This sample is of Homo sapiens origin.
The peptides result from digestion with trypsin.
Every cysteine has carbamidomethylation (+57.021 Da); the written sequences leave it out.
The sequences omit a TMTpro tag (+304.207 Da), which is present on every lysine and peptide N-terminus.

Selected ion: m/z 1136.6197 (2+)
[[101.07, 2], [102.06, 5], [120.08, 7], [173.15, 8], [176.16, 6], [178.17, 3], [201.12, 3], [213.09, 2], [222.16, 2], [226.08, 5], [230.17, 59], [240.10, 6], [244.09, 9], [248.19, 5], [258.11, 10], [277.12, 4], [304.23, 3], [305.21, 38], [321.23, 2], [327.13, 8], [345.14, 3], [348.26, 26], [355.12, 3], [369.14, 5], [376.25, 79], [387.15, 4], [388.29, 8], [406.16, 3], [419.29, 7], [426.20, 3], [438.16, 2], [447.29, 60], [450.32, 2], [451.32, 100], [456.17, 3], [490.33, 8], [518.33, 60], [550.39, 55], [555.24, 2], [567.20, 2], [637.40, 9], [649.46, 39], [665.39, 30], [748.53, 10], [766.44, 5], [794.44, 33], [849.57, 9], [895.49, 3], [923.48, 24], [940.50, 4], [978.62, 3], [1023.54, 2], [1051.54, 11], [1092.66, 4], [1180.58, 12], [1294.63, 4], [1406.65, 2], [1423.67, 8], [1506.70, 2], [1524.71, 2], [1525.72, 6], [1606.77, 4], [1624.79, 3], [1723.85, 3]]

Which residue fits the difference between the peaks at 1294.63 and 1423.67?
That is a gap of 129.04, so it matches glutamate (E) (residue mass 129.04).

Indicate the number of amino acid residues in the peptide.
Number of residues: 15.

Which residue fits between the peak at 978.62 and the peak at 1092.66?
Measured gap 114.04 versus residue mass 114.04: a match to asparagine (N).

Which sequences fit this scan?
AAAFEEQENETVVVK [near certain]

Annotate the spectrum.
451.32 [y1], 550.39 [y2], 649.46 [y3], 748.53 [y4], 849.57 [y5], 978.62 [y6], 1092.66 [y7], 376.25 [b1], 447.29 [b2], 518.33 [b3], 665.39 [b4], 794.44 [b5], 923.48 [b6], 1051.54 [b7], 1180.58 [b8], 1294.63 [b9], 1423.67 [b10], 1524.71 [b11], 1406.65 [b10-NH3], 1506.70 [b11-H2O], 348.26 [a1], 419.29 [a2], 490.33 [a3], 637.40 [a4], 766.44 [a5], 895.49 [a6], 1023.54 [a7], 201.12 [int TV], 226.08 [int EN-H2O], 240.10 [int EQ-H2O], 244.09 [int EN], 258.11 [int EQ], 277.12 [int FE], 327.13 [int NET-H2O], 345.14 [int NET], 369.14 [int EEQ-H2O], 387.15 [int EEQ], 406.16 [int FEE], 101.07 [immonium Q], 102.06 [immonium E], 120.08 [immonium F], 305.21 [cleaved tag]